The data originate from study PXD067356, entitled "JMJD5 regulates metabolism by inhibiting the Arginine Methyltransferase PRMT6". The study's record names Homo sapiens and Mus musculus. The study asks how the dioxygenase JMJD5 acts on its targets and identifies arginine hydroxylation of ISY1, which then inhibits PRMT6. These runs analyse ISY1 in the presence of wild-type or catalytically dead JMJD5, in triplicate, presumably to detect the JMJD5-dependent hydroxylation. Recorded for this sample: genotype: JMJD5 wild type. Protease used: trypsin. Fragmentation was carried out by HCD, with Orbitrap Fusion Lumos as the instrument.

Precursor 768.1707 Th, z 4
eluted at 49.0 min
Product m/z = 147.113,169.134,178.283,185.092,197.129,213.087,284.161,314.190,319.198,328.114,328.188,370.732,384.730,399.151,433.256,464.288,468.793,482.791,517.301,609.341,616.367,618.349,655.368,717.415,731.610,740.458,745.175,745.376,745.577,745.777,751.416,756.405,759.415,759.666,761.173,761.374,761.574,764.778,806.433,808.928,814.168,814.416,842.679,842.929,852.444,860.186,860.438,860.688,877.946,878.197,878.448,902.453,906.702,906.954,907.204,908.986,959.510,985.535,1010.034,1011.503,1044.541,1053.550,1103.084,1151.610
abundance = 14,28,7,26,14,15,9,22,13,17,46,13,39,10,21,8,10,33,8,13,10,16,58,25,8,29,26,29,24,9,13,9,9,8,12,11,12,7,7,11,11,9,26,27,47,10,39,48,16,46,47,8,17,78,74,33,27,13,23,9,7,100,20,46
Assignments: y1 (147.11) | internal-PV-28 (169.13) | internal-PS (185.09) | internal-PV (197.13) | internal-PVS (284.16) | y3 (319.20) | b5(2+) (328.19) | b6(2+) (384.73) | b7(2+) (433.26) | b8(2+) (482.79) | b9-18(2+) (517.30) | y6 (616.37) | b11-18(2+) (618.35) | b5 (655.37) | y7 (717.42) | y14(2+) (751.42) | y15(2+) (808.93) | y16(2+) (852.44) | y9-17 (902.45) | y17(2+) (908.99) | y18(2+) (959.51) | y19(2+) (1010.03) | y20-18(2+) (1044.54) | y20(2+) (1053.55) | y21(2+) (1103.08) | y22(2+) (1151.61)
Rank 1: FRTLHLPVSTTLSDVLDRVSDTPSITAK, 0.99
Elemental formula: C135H225N37O44
Theoretical neutral mass: 3068.6506 Da
Mass error: +1.0 ppm
Explained intensity: 47%
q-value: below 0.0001
Neutral mass: 3068.654 Da
Order not fixed by the main ion series: F1-H5, V15-D21, P23-I25, T26-A27